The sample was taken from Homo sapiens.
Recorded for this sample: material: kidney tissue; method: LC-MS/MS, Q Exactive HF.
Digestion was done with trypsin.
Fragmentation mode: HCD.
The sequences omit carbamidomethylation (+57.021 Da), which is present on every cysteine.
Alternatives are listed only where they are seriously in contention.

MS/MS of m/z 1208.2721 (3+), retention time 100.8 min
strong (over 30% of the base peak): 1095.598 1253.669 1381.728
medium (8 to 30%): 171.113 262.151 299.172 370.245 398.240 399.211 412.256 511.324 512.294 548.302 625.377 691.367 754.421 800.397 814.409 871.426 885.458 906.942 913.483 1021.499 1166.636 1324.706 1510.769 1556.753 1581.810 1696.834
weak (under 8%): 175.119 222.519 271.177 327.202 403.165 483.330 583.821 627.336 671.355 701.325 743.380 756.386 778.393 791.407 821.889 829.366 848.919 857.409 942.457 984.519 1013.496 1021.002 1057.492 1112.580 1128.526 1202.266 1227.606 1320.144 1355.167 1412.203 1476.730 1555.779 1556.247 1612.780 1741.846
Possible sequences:
#1 VAAGVLCELAQDKEAADAIDAEGASAPLMELLHSR as its M+1 isotope, probability 90%
Modifications: only the fixed ones
Chemical formula: C153H253N43O54S2
Backbone bonds with an ion: 28 of 34
Organism: Homo sapiens
Precursor neutral mass: 3621.794 Da (M+1 peak)
Order not shown by the fragments: V1-A2, A3-G4, K13-A15, A16-D17, P27-L28
Annotation:
1095.598,y(9)
1253.669,y(11)
1381.728,y(13)
1166.636,y(10)
299.172,b(4)
548.302,y(9)²⁺
398.240,b(5)
399.211,y(3)
1696.834,y(16)
370.245,a(5)
1510.769,y(14)
871.426,b(17)²⁺
262.151,y(2)
885.458,y(7)
906.942,b(18)²⁺
1324.706,y(12)
913.483,b(9)
511.324,b(6)
1581.810,y(15)
512.294,y(4)
1556.753,y(29)²⁺ iso1
625.377,y(5)
171.113,b(2)
800.397,b(8)
754.421,y(6)
691.367,y(13)²⁺
1021.499,b(20)²⁺ iso1
791.407,y(15)²⁺
984.519,b(10)
583.821,y(10)²⁺
848.919,y(16)²⁺
271.177,a(4)
1112.580,b(11)
1021.002,b(20)²⁺
627.336,y(11)²⁺
1355.167,y(26)²⁺
1741.846,b(17)
483.330,a(6)
175.119,y(1)
778.393,b(15)²⁺
403.165,internal LCE
1555.779,b(15)
1556.247,y(29)²⁺
1612.780,y(30)²⁺
1227.606,b(12)
1202.266,prec-NH3³⁺
671.355,b(7)